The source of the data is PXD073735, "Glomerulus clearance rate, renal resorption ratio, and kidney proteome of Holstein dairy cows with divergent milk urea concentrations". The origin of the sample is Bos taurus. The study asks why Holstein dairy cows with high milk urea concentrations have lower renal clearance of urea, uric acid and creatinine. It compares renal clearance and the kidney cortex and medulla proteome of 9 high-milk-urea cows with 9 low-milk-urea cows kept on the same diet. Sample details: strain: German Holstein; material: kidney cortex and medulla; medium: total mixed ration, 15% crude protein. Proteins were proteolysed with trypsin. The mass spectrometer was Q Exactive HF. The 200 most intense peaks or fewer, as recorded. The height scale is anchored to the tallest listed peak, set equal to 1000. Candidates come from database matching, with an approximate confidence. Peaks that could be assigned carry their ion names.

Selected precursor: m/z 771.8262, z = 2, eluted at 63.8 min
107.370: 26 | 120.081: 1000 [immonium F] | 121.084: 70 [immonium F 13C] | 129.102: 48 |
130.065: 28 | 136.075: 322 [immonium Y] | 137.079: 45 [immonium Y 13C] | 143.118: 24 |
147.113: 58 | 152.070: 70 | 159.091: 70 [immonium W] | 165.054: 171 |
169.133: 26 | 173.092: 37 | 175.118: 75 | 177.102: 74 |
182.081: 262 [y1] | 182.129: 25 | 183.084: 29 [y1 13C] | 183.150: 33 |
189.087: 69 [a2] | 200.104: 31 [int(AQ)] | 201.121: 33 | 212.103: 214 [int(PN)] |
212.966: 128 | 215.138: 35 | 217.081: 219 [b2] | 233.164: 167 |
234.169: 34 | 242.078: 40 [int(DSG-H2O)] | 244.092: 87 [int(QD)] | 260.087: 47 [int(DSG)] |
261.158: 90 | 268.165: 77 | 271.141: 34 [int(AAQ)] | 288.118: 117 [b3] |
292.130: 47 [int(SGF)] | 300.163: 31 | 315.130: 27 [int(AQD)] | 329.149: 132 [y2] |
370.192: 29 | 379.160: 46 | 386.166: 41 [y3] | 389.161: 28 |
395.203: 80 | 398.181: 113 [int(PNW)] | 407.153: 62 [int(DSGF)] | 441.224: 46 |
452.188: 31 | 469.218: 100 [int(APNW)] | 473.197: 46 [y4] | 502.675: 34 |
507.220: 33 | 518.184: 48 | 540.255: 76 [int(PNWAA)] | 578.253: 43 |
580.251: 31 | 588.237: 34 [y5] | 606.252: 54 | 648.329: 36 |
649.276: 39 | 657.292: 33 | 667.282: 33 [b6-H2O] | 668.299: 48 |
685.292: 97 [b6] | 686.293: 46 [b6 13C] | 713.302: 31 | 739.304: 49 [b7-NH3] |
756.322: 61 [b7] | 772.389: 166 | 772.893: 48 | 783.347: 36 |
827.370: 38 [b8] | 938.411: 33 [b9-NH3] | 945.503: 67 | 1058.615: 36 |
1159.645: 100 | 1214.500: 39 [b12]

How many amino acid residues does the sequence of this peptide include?
Number of residues: 14.

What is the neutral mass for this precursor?
In daltons, 1541.638, from (m/z − 1.00728) × 2.

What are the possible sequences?
SEAPNWAAQDSGFY
Probability: 0.99
Runners-up: none

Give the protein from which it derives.
Eukaryotic translation initiation factor 3 subunit E (EIF3E, Q3T102), residues 432 to 445.

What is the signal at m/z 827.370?
m/z 827.370 is identified as b8, representing the first 8 residues (SEAPNWAA), charge 1+.

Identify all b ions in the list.
b2, b3, b6, b7, b8 and b12.

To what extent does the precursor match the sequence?
We calculate m/z 771.8284, so the error is -2.9 ppm.